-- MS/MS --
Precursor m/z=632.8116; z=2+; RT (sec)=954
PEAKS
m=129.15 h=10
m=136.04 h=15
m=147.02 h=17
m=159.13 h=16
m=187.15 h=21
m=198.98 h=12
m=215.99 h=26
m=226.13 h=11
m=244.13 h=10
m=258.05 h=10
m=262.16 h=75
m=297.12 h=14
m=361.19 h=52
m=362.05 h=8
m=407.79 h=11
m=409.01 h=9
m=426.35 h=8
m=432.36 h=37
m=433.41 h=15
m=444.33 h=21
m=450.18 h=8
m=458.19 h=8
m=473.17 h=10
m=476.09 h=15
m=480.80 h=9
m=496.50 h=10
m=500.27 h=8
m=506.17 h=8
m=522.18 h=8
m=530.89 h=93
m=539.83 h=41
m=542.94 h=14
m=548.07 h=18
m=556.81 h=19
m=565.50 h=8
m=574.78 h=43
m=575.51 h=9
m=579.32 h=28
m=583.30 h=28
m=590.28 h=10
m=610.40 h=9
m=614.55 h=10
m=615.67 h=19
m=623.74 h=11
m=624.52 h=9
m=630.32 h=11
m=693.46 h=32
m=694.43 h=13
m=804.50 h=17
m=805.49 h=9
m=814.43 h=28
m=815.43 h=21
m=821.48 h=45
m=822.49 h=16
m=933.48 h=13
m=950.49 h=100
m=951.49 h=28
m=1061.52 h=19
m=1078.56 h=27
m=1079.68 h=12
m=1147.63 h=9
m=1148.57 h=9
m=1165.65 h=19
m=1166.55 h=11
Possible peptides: {"VSQEQNFAVDK": 0.99}
Mods: none
Monoisotopic mass: 1263.6095 Da
Precursor error: -0.7 ppm
Intensity explained: 64%
Bond coverage: 10 of 10
Species: Ruminiclostridium cellulolyticum
Order taken from the database: none
Interpreted peaks:
y1-H2O	129.15
y1	147.02
a2	159.13
b2	187.15
y2-H2O	244.13
y2	262.16
b3-H2O	297.12
y3	361.19
y3 isotope	362.05
y4	432.36
y4 isotope	433.41
b4	444.33
y9-H2O^2	530.89
y9^2	539.83
y5	579.32
y10^2	583.30
prec-H2O^2	623.74
y6	693.46
y6 isotope	694.43
y7	821.48
y7 isotope	822.49
y8-NH3	933.48
y8	950.49
y8 isotope	951.49
y9-NH3	1061.52
y9	1078.56
y9 isotope	1079.68
y10	1165.65
y10 isotope	1166.55

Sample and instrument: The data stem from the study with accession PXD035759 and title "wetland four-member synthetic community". Sample details: organism: Ruminiclostridium cellulolyticum + Desulfovibrio vulgaris + Methanospirillum hungatei + Methanosaeta concilii; strain: H10 + Hildenborough + JF-1 + GP6; material: cells (quad-culture cell pellet); medium: modified VM medium with 10 g/L cellulose. Digestion enzyme: trypsin. These are HCD spectra acquired on LTQ Orbitrap Elite. Fragment tolerance: 0.5 m/z.